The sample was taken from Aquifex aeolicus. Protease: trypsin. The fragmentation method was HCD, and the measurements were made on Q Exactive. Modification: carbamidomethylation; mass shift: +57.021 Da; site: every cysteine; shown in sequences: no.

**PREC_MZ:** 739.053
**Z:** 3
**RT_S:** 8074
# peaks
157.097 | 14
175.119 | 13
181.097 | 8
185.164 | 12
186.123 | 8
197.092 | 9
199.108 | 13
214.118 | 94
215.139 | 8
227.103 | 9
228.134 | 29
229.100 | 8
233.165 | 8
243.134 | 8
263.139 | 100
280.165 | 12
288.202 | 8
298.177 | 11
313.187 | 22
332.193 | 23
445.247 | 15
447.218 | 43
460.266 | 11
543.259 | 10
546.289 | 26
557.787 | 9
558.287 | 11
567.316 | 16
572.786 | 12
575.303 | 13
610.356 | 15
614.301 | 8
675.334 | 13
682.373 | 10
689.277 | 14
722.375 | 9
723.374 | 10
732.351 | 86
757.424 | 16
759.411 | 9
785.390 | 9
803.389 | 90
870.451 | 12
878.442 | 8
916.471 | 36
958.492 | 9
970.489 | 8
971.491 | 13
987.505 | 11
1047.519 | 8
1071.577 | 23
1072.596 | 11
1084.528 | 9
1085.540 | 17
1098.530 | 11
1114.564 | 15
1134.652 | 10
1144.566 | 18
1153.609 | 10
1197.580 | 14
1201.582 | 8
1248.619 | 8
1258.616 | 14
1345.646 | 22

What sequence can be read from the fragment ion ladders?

Precursor (3+) at m/z 739.053: neutral mass 2214.137 Da.

Beginning at water plus a proton (19.018), read the y ions from the C-terminus:
y? 332.193: +313.175 = a gap that this step does not resolve
y? 447.218: +115.025 = a gap consistent with D
y? 546.289: +99.071 = V
y? 675.334: +129.045 = E
y? 732.351: +57.017 = G
y? 803.389: +71.038 = A
y? 916.471: +113.082 = L/I
y? 1047.519: +131.048 = M
y? 1144.566: +97.047 = P
y? 1201.582: +57.016 = G
y? 1258.616: +57.034 = G
y? 1345.646: +87.030 = S
From the final y ion to the whole peptide (MH+): 869.50 = a gap that this step does not resolve

b ions in order from the N-terminus, measured from a proton (1.007):
b2 214.118: +213.111 = a gap, perhaps G + R, or N + V
b3 313.187: +99.069 = V
b? 610.356: +297.169 = a gap that this step does not resolve
b? 757.424: +147.068 = F
b? 1071.577: +314.153 = a gap, perhaps Q + W

From b 757.424, y 1345.646 and the neutral mass: 113.08 = L/I

That gives [gap 213.111]V[gap 297.169]FLSGGPMLAGEV[gap 115.025][gap 313.175]; these steps do not settle the rest. Mass does not tell L from I, so L stands for either.

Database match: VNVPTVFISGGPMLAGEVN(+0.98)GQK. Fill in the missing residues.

VN accounts for the 213.111 gap (calc. 213.111).
PTV accounts for the 297.169 gap (calc. 297.169).
N(+0.98) accounts for the 115.025 gap (calc. 115.027).
GQK accounts for the 313.175 gap (calc. 313.175).
Total: 2214.135 Da calculated, 2214.137 Da from the precursor.

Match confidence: 99%
Fragment matches: [(181.10, "int PT-18"), (186.12, "a2"), (197.09, "b2-17"), (199.11, "int PT"), (214.12, "b2"), (229.10, "int PM"), (280.17, "int VPT-18"), (298.18, "int VPT"), (313.19, "b3"), (332.19, "y3"), (445.25, "int PTVF"), (447.22, "y4"), (546.29, "y5"), (572.79, "y11(2+)"), (610.36, "b6"), (675.33, "y6"), (732.35, "y7"), (757.42, "b7"), (803.39, "y8"), (916.47, "y9"), (1047.52, "y10"), (1071.58, "b11"), (1144.57, "y11"), (1201.58, "y12"), (1258.62, "y13"), (1345.65, "y14")]